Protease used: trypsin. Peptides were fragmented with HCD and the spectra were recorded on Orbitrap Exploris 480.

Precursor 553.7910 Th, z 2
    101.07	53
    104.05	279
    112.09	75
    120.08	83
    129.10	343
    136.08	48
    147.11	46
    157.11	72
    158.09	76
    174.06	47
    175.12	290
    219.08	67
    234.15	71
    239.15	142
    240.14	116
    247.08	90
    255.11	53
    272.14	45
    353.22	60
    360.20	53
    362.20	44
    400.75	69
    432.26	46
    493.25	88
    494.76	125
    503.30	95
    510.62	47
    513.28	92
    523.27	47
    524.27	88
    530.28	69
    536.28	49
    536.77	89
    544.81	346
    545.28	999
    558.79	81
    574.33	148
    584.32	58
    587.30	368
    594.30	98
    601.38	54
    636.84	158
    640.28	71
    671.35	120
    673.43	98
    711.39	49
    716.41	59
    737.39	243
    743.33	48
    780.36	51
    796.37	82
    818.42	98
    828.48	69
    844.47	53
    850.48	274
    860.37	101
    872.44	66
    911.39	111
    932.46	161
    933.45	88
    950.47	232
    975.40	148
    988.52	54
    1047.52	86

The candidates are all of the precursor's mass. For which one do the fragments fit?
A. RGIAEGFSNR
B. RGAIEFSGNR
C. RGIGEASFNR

The answer is C.

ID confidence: 0.99
Fragment ions: y(1) (175.12), y(4) (523.27), y(5) (594.30), y(7) (780.36), y(9) (950.47), b(5) (513.28), b(6) (584.32), b(7) (671.35), b(8) (818.42), b(9) (932.46), y(1)-H2O (157.11), y(1)-NH3 (158.09), y(2)-NH3 (272.14), y(9)-NH3 (933.45), prec-NH3++ (545.28), Imm-R-NH3 (112.09), Imm-F (120.08)
Another precursor seems to contribute: MDGYMM[Oxidation]QSK, 2+, precursor 553.72. Ions: y(1) (147.11), y(2) (234.15), b(2) (247.08), y(3) (362.20), y(5) (640.28), y(7) (860.37), y(8) (975.40)